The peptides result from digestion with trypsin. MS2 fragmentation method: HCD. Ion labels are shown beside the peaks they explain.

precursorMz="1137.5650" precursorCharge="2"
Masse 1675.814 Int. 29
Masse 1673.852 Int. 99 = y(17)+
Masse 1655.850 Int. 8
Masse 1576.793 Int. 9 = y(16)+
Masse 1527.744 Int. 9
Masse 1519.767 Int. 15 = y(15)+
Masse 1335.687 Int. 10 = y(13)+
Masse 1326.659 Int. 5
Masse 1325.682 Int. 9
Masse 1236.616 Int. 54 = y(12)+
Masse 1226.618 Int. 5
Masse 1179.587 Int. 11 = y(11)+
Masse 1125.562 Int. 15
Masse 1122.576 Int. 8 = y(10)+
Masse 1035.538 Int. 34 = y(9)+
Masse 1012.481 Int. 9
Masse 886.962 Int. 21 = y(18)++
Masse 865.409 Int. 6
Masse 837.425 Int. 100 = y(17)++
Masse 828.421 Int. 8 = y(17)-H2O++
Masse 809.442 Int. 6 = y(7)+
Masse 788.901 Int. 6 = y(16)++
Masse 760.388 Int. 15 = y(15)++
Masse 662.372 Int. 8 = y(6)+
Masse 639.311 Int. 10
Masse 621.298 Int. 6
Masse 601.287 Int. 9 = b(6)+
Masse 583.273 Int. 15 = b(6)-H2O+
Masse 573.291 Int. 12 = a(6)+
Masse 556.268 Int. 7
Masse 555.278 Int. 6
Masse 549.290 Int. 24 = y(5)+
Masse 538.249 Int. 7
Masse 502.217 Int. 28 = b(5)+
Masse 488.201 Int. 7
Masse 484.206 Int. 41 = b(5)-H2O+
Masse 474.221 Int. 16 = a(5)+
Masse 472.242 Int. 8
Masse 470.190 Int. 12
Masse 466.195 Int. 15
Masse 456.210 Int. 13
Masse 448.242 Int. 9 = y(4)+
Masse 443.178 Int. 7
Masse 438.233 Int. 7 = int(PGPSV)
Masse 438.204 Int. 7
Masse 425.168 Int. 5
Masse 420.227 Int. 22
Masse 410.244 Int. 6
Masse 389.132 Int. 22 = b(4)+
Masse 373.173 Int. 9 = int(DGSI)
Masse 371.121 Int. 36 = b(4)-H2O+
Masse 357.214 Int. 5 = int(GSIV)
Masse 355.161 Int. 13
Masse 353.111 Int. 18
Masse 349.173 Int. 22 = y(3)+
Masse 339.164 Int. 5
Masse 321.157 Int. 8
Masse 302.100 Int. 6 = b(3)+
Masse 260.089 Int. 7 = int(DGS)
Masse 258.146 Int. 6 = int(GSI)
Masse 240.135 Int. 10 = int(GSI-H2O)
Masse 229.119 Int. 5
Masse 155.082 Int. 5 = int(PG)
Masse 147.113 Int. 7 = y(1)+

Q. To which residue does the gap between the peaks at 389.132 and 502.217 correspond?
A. The gap is 113.085, which matches leucine or isoleucine (L/I), residue mass 113.084.

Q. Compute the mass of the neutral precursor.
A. Taking the proton mass 1.00728 off the m/z and then multiplying by 2 gives 2273.115 Da.

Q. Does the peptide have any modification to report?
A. No reportable modification.

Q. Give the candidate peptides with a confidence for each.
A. EDGSIVPGPSVGGSPEFITVSDK
Confidence: very high, 99%